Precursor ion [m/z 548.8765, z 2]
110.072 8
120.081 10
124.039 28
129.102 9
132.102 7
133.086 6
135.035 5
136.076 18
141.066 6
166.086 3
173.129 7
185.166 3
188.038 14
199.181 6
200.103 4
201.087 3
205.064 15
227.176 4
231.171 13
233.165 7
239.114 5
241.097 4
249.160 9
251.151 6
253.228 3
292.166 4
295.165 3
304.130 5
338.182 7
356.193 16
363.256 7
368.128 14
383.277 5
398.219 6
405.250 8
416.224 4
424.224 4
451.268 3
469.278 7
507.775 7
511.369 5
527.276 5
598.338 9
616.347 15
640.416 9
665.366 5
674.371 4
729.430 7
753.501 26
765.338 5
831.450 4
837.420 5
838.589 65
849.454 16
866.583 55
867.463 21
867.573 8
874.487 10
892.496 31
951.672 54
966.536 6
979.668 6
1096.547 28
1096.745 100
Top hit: RLLKEIILV
Assignment confidence: very likely
Mods: none
From protein: Probable polypeptide N-acetylgalactosaminyltransferase 8 (GALNT8, Q9NY28)
Position in protein: 211-219
Precursor neutral mass: 1095.738 Da
Labelled peaks:
m/z 231.17: y2
m/z 383.28: b3
m/z 511.37: b4
m/z 640.42: b5
m/z 753.50: b6
m/z 838.59: a7
m/z 866.58: b7
m/z 951.67: a8
m/z 979.67: b8
m/z 1096.75: p
Probably mixed in: GM[+15.9949]YIFLHTV, charge 2, m/z 548.78; its peaks: b2 205.06, y3 356.19, b3 368.13, y4 469.28, y5 616.35, y6 729.43, y7 892.50

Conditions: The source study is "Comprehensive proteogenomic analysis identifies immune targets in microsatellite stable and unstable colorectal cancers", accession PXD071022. Origin (species): Homo sapiens. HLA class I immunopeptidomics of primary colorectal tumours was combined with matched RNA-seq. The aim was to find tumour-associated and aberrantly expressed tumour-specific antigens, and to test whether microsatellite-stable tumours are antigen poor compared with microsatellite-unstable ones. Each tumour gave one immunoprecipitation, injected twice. Recorded for this sample: material: primary tumor tissue (colon); clinical group: colorectal adenocarcinoma; extract: HLA class I peptides (W6/32 immunoprecipitation). Digestion enzyme: none used. Instrument of acquisition: Orbitrap Ascend.